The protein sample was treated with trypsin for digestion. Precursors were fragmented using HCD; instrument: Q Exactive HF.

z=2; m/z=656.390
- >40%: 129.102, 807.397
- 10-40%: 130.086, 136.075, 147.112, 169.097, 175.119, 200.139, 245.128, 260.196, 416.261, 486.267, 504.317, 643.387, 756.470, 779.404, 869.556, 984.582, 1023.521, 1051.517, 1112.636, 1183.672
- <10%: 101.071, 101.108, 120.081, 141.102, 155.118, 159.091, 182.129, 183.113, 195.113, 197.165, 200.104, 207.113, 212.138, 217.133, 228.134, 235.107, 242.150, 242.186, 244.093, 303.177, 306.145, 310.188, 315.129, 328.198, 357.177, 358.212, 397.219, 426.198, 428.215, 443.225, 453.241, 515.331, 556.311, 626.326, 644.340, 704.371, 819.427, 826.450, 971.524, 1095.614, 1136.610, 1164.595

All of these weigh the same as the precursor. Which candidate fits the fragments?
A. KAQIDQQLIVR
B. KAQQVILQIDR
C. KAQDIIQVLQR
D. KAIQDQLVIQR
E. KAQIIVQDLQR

C, peptide KAQDIIQVLQR.

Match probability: 99%
Assignments:
* 175.12 = y(1)+
* 303.18 = y(2)+
* 416.26 = y(3)+
* 515.33 = y(4)+
* 643.39 = y(5)+
* 756.47 = y(6)+
* 869.56 = y(7)+
* 984.58 = y(8)+
* 1112.64 = y(9)+
* 1183.67 = y(10)+
* 200.14 = b(2)+
* 328.20 = b(3)+
* 443.23 = b(4)+
* 556.31 = b(5)+
* 1095.61 = y(9)-NH3+
* 182.13 = b(2)-H2O+
* 183.11 = b(2)-NH3+
* 310.19 = b(3)-H2O+
* 426.20 = b(4)-NH3+
* 101.11 = a(1)+
* 315.13 = internal AQD
* 357.18 = internal QDI
* 428.22 = internal AQDI
* 101.07 = imm(Q)